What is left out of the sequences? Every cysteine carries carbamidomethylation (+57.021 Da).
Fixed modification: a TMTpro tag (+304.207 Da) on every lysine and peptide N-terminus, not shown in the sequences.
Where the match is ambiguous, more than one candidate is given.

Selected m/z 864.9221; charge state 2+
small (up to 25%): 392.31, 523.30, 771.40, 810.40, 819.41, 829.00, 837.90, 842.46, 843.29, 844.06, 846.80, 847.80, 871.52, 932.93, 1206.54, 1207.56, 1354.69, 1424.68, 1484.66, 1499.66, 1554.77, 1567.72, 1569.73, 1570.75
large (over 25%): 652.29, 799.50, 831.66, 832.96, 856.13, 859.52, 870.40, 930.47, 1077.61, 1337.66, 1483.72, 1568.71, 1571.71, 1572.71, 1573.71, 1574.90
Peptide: SMEFAPCQVEAR (prob. 99%)
Monoisotopic mass: 1727.8296 Da
Mass error: +0.0 ppm
Intensity explained: 53%
Bonds covered: 8 of 11
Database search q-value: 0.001
Source protein: Nuclear pore membrane glycoprotein 210 (NUP210, Q8TEM1)
Assignments:
859.52	y_7
930.47	y_8
1077.61	y_9
1206.54	y_10
1337.66	y_11
392.31	b_1
523.30	b_2
652.29	b_3
799.50	b_4
870.40	b_5
1354.69	b_9
1483.72	b_10
1554.77	b_11
771.40	a_4
842.46	a_5
856.13	precursor-H2O++
871.52	b_5 13C
1207.56	y_10 13C
1484.66	b_10 13C

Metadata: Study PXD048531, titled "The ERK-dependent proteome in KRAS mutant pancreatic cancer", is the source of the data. Material from Homo sapiens was analysed. The digest was prepared with trypsin. How were the spectra acquired? On Orbitrap Fusion Lumos, using CID. The fragment scans are low resolution (about ±0.5 m/z).